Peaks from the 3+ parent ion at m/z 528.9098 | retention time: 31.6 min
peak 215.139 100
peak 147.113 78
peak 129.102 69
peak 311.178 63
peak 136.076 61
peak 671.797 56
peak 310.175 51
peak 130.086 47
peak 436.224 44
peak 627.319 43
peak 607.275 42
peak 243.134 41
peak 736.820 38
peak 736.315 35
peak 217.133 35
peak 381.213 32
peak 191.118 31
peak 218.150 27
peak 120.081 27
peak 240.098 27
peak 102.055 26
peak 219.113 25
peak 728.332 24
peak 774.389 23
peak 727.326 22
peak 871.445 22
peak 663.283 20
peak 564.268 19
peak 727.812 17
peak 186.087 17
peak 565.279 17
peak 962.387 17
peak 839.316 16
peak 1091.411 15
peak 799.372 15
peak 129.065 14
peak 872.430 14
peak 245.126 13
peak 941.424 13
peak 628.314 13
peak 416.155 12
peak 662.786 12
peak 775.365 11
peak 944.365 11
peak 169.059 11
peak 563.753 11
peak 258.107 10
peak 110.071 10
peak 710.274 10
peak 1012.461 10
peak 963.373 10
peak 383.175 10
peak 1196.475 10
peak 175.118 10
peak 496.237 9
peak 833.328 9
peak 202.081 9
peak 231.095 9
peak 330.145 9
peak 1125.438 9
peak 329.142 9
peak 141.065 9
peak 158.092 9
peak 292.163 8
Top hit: LEESNASSRDDYAK 0.99
Chemical formula: C64H101N19O28
Theoretical neutral mass: 1583.7063 Da
Precursor mass error: +0.8 ppm
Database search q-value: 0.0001
Source protein: Protein phosphatase 1 regulatory subunit 3A (Ppp1r3a, Q99MR9)
Protein positions: 485-498
Protein's organism: Mus musculus
Residues the ladder does not order: S7-D10
What each peak is:
102.055,imm. E
129.102,y1-H2O
130.086,y1-NH3
136.076,imm. Y
147.113,y1
158.092,NA-CO internal
186.087,NA internal
202.081,SN internal
215.139,a2
218.150,y2
243.134,b2
381.213,y3
496.237,y4
563.753,y10 2+
607.275,y11 2+
662.786,y12-H2O 2+
663.283,y12-NH3 2+
671.797,y12 2+
727.812,y13-NH3 2+
736.315,y13 2+
736.820,y13 2+ isotope
941.424,y8
1012.461,y9

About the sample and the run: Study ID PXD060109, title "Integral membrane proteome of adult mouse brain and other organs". The sample material stems from Mus musculus. Conditions of this sample: genotype: wild type; material: skeletal muscle; extract: integral membrane fraction (carbonate-extracted); time: adult. enzyme=trypsin.